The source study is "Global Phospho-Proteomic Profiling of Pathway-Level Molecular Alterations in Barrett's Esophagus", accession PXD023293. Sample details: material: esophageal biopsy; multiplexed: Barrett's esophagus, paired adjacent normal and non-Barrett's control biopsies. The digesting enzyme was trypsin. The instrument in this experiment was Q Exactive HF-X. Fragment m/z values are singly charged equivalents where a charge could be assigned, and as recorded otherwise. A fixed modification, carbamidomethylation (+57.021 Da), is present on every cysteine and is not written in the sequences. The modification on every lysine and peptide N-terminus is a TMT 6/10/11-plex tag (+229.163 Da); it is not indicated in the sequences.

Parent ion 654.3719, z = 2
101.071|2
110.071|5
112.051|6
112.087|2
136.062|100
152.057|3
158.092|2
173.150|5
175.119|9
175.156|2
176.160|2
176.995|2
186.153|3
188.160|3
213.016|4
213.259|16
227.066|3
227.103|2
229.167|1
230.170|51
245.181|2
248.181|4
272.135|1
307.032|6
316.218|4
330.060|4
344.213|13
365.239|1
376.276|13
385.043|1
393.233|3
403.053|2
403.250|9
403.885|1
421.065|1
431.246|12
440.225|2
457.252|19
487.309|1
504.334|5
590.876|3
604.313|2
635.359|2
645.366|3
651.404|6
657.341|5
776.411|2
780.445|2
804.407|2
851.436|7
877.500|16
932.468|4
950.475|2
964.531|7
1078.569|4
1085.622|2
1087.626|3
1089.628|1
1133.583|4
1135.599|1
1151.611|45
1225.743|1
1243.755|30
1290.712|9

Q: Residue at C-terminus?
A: Lysine, written K.

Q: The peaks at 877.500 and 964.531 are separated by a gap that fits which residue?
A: The gap equals 87.031 and corresponds to serine (S), which has a residue mass of 87.032.

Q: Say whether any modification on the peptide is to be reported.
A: None to report.

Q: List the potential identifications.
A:
1. NSPEFQK, 0.99

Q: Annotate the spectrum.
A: Imm-Q = 101.071, tag ion = 230.170, a(1) = 316.218, b(1) = 344.213, y(1) = 376.276, a(2) = 403.250, b(2) = 431.246, y(2)-NH3 = 487.309, y(2) = 504.334, parent-H2O(2+) = 645.366, y(3) = 651.404, b(4) = 657.341, a(5) = 776.411, y(4) = 780.445, b(5) = 804.407, y(5) = 877.500, b(6) = 932.468, y(6) = 964.531

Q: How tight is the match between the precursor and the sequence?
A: That is an error of +0.4 ppm, since the calculated m/z is 654.3716.

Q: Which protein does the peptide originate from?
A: Huntingtin (HTT, P42858), residues 117 to 123.

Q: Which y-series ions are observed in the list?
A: y1, y2, y3, y4, y5 and y6.

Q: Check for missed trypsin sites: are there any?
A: Missed cleavages: none.